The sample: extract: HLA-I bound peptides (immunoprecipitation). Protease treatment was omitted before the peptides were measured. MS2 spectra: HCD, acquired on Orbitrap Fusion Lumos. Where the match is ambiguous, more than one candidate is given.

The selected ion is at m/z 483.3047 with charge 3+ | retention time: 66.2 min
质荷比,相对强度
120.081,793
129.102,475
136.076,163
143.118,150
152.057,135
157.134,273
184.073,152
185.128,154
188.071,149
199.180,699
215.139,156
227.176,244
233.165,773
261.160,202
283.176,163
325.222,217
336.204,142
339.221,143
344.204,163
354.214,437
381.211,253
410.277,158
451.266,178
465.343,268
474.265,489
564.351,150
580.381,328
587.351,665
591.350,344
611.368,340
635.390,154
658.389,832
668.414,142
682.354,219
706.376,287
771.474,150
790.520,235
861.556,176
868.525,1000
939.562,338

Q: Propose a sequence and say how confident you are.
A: LIGPKAPLALERGL
P(correct): 99%
Other candidates: none found

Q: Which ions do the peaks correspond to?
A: y4+ at 474.27, y5+ at 587.35, y6+ at 658.39, y7+ at 771.47, y8+ at 868.53, y9+ at 939.56, y12++ at 611.37, b2+ at 227.18, b6+ at 580.38, b7++ at 339.22, b8+ at 790.52, b9+ at 861.56, a2+ at 199.18, int(LA-CO) at 157.13, int(LA) at 185.13, int(GPK) at 283.18, int(GPKA) at 354.21, int(KAPL) at 410.28

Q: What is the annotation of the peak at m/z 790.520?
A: What appears at m/z 790.520 is b8+, namely the first 8 residues (LIGPKAPL), charge 1+.

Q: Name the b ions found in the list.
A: b2, b6, b7, b8 and b9.

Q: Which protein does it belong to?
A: Hydroxymethylglutaryl-CoA synthase, mitochondrial (HMGCS2, P54868), residues 217 to 230.